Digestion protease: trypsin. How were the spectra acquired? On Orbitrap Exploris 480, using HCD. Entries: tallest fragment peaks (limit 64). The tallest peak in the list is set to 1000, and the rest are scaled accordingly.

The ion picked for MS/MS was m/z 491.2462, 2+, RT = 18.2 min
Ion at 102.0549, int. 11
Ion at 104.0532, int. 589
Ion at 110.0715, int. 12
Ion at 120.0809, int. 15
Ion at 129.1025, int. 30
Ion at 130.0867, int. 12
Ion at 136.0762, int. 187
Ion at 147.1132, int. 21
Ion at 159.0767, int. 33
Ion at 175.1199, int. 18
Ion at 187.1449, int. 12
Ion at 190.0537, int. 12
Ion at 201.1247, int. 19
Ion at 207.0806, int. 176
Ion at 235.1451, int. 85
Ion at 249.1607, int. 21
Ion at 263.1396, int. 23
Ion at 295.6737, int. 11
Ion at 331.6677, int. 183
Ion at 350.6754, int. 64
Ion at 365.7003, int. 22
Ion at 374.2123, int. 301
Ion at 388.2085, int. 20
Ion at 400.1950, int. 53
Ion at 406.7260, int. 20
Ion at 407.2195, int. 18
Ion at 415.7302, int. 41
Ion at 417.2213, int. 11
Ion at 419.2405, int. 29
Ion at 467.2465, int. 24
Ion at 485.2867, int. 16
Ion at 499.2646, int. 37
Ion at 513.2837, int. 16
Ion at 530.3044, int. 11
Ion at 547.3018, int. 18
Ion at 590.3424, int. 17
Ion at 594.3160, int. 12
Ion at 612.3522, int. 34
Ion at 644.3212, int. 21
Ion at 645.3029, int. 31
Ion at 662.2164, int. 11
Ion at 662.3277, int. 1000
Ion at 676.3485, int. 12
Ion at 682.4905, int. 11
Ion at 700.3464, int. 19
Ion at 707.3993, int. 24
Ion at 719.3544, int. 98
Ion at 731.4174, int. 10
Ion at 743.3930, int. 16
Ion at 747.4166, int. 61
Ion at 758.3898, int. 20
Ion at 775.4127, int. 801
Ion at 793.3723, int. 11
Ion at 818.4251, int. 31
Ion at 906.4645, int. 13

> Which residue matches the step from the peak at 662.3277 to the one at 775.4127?
Peak-to-peak difference 113.0850; matches leucine or isoleucine (L/I), residue mass 113.0841.

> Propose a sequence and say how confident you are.
YVRQDLMG
Reliability: 0.99
Not ruled out: none found

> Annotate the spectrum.
y2+ +MG = 207.0806, y6+ = 719.3544, y7+ +V = 818.4251, b2+ +YV = 263.1396, b3+ +R = 419.2405, b4+ +Q = 547.3018, b5+ +D = 662.3277, b5++ = 331.6677, b6+ +L = 775.4127, b6++ = 388.2085, b5-H2O+ = 644.3212, b5-NH3+ = 645.3029, b6-NH3+ = 758.3898, a2+ = 235.1451, a6+ = 747.4166, int(RQD) = 400.1950, int(VRQD) = 499.2646, int(RQDL) = 513.2837, Imm-M = 104.0532, Imm-Y = 136.0762

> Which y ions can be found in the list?
y2, y6 and y7.

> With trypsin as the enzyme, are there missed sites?
The number of missed sites is 1: after R3.

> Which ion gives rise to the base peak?
m/z 662.3277 is identified as b5+, representing the first 5 residues (YVRQD), charge 1+.